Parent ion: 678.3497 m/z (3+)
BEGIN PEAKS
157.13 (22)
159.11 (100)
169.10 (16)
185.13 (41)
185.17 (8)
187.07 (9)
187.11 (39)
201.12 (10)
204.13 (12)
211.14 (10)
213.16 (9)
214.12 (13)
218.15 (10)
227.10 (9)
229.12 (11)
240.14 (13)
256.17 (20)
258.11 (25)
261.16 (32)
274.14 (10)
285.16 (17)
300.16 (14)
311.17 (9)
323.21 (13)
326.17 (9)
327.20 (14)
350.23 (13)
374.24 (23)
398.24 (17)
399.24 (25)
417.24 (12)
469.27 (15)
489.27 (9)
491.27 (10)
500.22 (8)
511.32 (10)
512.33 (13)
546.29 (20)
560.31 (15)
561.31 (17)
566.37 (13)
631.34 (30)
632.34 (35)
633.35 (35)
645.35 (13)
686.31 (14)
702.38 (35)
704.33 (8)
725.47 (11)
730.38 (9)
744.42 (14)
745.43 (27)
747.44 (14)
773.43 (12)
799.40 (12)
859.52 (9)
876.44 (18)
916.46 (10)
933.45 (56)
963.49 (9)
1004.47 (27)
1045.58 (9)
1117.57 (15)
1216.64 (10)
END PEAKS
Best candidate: SVSMADLIVLAGCAGVEQAAK (99%)
Formula: C86H149N23O29S2; Theoretical neutral mass: 2032.0333 Da; Precursor error: -3.0 ppm; Intensity explained: 38%; Taxon: Ruegeria pomeroyi; Precursor neutral mass: 2032.027 Da; Order taken from the database: S1-V2, M4-L7, C13-A14, Q18-A19, A20-K21
What each peak is: 159.11 is a2+ | 169.10 is b2-H2O+ | 187.11 is b2+ | 201.12 is y2-NH3+ | 218.15 is y2+ | 274.14 is b3+ | 300.16 is internal ADL | 417.24 is y4+ | 546.29 is y5+ | 645.35 is y6+ | 686.31 is b7-H2O+ | 702.38 is y7+ | 704.33 is b7+ | 799.40 is b8-H2O+ | 876.44 is y9+ | 933.45 is y10+ | 1004.47 is y11+ | 1117.57 is y12+ | 1216.64 is y13+

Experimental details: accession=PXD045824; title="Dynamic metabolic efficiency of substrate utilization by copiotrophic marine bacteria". Species in the dataset: Alteromonas macleodii and Ruegeria pomeroyi DSS-3. Sample details: strain: DSS-3; material: cells; medium: acetate. Digest: trypsin. The peptides were measured on Orbitrap Fusion.